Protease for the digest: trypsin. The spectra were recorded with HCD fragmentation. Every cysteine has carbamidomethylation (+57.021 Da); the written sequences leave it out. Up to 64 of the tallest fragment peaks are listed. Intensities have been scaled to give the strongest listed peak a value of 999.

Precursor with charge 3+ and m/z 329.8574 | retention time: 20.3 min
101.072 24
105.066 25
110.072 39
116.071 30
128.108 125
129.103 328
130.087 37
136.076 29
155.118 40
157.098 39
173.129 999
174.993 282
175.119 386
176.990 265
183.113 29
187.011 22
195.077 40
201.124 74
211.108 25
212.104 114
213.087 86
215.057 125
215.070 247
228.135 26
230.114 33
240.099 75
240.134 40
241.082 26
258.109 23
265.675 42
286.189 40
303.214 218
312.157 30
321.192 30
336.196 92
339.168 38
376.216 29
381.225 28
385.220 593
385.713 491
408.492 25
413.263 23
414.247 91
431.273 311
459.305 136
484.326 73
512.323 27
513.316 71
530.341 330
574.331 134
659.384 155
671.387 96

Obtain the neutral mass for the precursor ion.
The expression (m/z − 1.00728) × 3 evaluates to 986.550 Da.

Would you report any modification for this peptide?
No reportable modification.

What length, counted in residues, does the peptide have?
The peptide has 8 residues.

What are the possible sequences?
{"SIQEVQKR": "99%"}

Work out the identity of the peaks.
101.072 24 immonium Q
105.066 25 ?
110.072 39 ?
116.071 30 ?
128.108 125 ?
129.103 328 ?
130.087 37 ?
136.076 29 ?
155.118 40 ?
157.098 39 ?
173.129 999 a2
174.993 282 ?
175.119 386 y1
176.990 265 ?
183.113 29 b2-H2O
187.011 22 ?
195.077 40 ?
201.124 74 b2
211.108 25 ?
212.104 114 ?
213.087 86 ?
215.057 125 ?
215.070 247 ?
228.135 26 int(VQ)
230.114 33 int(QE-CO)
240.099 75 int(QE-H2O)
240.134 40 ?
241.082 26 ?
258.109 23 int(QE)
265.675 42 y4²⁺
286.189 40 y2-NH3
303.214 218 y2
312.157 30 b3-NH3
321.192 30 y5-H2O²⁺
336.196 92 ?
339.168 38 ?
376.216 29 ?
381.225 28 ?
385.220 593 y6-H2O²⁺
385.713 491 y6-NH3²⁺
408.492 25 ?
413.263 23 y3-H2O
414.247 91 y3-NH3
431.273 311 y3
459.305 136 ?
484.326 73 ?
512.323 27 ?
513.316 71 y4-NH3
530.341 330 y4
574.331 134 ?
659.384 155 y5
671.387 96 ?

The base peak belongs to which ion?
For m/z 173.129, the assignment is a2: the first 2 residues (SI), charge 1+, minus CO.

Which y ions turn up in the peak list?
y1, y2, y3, y4 and y5.